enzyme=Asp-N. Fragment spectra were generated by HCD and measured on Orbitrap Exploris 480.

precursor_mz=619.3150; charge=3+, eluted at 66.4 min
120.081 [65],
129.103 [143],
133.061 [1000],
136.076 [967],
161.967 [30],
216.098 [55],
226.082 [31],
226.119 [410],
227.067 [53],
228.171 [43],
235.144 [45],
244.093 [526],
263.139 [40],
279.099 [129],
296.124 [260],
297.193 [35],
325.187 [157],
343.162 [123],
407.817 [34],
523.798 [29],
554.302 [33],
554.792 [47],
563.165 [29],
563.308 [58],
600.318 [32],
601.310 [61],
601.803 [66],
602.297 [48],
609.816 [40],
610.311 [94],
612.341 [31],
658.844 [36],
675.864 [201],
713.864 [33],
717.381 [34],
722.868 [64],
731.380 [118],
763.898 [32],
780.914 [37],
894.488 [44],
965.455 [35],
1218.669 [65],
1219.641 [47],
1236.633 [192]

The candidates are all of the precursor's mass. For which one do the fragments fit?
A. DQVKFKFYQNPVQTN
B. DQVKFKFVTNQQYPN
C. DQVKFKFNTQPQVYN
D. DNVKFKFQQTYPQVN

(C)
Matches among the b and y ions: 3 for A, 3 for B, 8 for C and 2 for D.

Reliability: 0.99
Marked peaks:
120.081 F immonium
133.061 y1
136.076 Y immonium
216.098 a2
226.082 b2-H2O
226.119 int(QP)
227.067 b2-NH3
228.171 int(VK)
235.144 int(VY-CO)
244.093 b2
263.139 int(VY)
279.099 y2-NH3
296.124 y2
325.187 int(PQV)
343.162 b3
554.792 b9 2+
600.318 b5-H2O
609.816 b10-H2O 2+
610.311 b10-NH3 2+
722.868 b12-NH3 2+
731.380 b12 2+
780.914 b13 2+
1236.633 b10